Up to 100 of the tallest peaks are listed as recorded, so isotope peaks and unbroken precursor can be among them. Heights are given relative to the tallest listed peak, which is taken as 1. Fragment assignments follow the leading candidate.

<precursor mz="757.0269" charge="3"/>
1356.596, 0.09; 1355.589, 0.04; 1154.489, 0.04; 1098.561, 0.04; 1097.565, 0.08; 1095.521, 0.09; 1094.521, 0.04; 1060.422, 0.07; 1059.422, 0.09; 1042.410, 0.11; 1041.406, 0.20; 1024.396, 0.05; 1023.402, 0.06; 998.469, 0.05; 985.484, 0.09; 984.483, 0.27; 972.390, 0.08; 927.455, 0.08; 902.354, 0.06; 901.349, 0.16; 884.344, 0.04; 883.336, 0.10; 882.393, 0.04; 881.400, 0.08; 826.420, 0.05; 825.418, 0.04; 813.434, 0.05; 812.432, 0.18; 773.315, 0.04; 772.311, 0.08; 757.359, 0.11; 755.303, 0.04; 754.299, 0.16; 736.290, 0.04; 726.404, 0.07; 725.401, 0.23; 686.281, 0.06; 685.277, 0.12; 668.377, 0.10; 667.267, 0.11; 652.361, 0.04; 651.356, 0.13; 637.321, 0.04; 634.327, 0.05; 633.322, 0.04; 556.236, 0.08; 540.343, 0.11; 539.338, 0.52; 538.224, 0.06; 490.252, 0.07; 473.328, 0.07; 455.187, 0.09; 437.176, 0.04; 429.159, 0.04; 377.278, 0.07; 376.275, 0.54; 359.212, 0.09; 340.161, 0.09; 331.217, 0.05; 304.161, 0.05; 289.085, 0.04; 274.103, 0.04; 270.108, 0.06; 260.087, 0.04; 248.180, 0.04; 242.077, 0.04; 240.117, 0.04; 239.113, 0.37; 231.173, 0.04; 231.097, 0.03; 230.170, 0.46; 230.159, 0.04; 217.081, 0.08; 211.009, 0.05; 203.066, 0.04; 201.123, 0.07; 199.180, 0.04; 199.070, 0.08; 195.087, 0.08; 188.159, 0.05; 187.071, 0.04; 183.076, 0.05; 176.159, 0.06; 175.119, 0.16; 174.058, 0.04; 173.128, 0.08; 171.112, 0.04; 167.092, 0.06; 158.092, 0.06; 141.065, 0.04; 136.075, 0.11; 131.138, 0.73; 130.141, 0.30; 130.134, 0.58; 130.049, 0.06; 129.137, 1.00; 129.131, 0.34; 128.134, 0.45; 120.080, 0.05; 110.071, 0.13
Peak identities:
376.275 y1 +K(+229.16)
539.338 y2 +Y
668.377 y3 +E
725.401 y4 +G
812.432 y5 +S
927.455 y6 +D
984.483 y7 +G
1097.565 y8 +L
239.113 b2 +TH
340.161 b3 +T
455.187 b4 +D
556.236 b5 +T
685.277 b6 +E
772.311 b7 +S
901.349 b8 +E
972.390 b9 +A
1059.422 b10 +S
651.356 y3-NH3
437.176 b4-H2O
538.224 b5-H2O
667.267 b6-H2O
754.299 b7-H2O
883.336 b8-H2O
1041.406 b10-H2O
1154.489 b11-H2O
171.112 internal-LG
173.128 internal-SI-CO
187.071 internal-GE
199.070 internal-TD-H2O
201.123 internal-SI
203.066 internal-DS
217.081 internal-TD
231.097 internal-TE
242.077 internal-GDS-H2O
260.087 internal-GDS
274.103 internal-SGE
110.071 imm H
136.075 imm Y
230.170 tag ion
128.134 tag reporter
129.131 tag reporter
129.137 tag reporter
130.134 tag reporter
130.141 tag reporter
131.138 tag reporter
231.173 tag ion+i
240.117 b2+i
377.278 y1+i
540.343 y2+i
652.361 y3-NH3+i
686.281 b6+i
726.404 y4+i
755.303 b7-H2O+i
773.315 b7+i
813.434 y5+i
884.344 b8-H2O+i
902.354 b8+i
985.484 y7+i
1042.410 b10-H2O+i
1060.422 b10+i
1098.561 y8+i
Rank 1: THTDTESEASILGDSGEYK(+229.16) (99%)
Formula: C92[13C]4H150N23[15N]O39; Calculated monoisotopic mass: 2268.0597 Da; Precursor mass error: -0.3 ppm; Explained intensity: 81%; Cleavages seen: 17 of 18; From protein: Peptidyl-tRNA hydrolase 2, mitochondrial (PTRH2, Q9Y3E5); Residues: 48-66; Taxon: Homo sapiens; Stretches of unproven order: T1-H2

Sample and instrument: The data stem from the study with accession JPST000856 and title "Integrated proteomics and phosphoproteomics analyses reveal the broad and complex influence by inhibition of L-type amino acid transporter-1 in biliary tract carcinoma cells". Sample species: Homo sapiens. The sample: strain: KKU-100; material: biliary tract cancer cells; extract: whole proteome. Digestion enzyme: trypsin. Data were collected on Q Exactive.